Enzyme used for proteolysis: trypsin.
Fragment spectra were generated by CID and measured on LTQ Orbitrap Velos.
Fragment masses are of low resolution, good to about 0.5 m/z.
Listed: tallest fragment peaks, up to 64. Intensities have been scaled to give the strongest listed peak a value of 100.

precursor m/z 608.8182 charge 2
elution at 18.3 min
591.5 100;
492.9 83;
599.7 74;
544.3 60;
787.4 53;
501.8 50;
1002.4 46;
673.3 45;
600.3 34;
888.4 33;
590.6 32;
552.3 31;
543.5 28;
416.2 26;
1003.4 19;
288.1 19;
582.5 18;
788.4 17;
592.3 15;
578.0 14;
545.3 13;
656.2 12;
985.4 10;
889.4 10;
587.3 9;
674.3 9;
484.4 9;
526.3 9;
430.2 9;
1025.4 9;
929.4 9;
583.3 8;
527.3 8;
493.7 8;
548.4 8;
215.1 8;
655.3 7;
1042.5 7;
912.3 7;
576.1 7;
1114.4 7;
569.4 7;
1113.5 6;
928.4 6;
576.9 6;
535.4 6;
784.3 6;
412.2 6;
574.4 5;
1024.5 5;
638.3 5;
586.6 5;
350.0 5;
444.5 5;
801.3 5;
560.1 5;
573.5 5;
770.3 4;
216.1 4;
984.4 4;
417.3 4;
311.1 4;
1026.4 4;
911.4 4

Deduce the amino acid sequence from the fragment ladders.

The precursor's neutral mass is 1215.622 Da, given m/z 608.8182 and charge 2+.

y ions, from the C-terminus, starting at water plus a proton (19.018):
y2 288.1: +269.1 = a gap that fits L/I + R (order open)
y3 416.2: +128.1 = K/Q
y5 673.3: +257.1 = a gap that fits A + W, or E + K/Q, or R + T (order open)
y6 787.4: +114.1 = N
y7 888.4: +101.0 = T
y8 1002.4: +114.0 = N
Interval from the last y ion to the full peptide (MH+): 214.2 = a gap that fits D + V, or L/I + T (order open)

b series, read from the N-terminus, beginning at a proton (1.007):
b2 215.1: +214.1 = a gap that fits D + V, or L/I + T (order open)
b4 430.2: +215.1 = a gap that fits K/Q + S, or N + T (order open)
b(n) 801.3: +371.1 = a gap, not read here
b(n) 929.4: +128.1 = K/Q
b(n) 1042.5: +113.1 = L/I
Beyond the last b ion, up to the whole peptide (MH+, less water): 156.1 = R

What the steps support is [gap 214.1]NTN[gap 257.1](K/Q)LR; they leave the rest open. L = Leu or Ile.

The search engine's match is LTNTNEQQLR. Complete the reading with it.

Gap 214.1 -> LT (214.132)
Gap 257.1 -> EQ (257.101)
The whole peptide comes to 1215.621 Da, against 1215.622 measured.

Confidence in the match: confident
Peak labels: 215.1 is b2; 288.1 is y2; 311.1 is b3-H2O; 412.2 is b4-H2O; 416.2 is y3; 417.3 is y3 isotope; 430.2 is b4; 501.8 is y8 2+; 526.3 is b5-H2O or y4-H2O; 543.5 is y9-H2O 2+; 544.3 is y4 or b5; 552.3 is y9 2+; 599.7 is p-H2O 2+; 656.2 is b6-NH3; 673.3 is y5; 674.3 is y5 isotope; 770.3 is y6-NH3; 784.3 is b7-NH3; 787.4 is y6; 788.4 is y6 isotope; 801.3 is b7; 888.4 is y7; 889.4 is y7 isotope; 911.4 is b8-H2O; 912.3 is b8-NH3; 929.4 is b8; 984.4 is y8-H2O; 985.4 is y8-NH3; 1002.4 is y8; 1003.4 is y8 isotope; 1024.5 is b9-H2O; 1025.4 is b9-NH3; 1026.4 is b9-NH3 isotope; 1042.5 is b9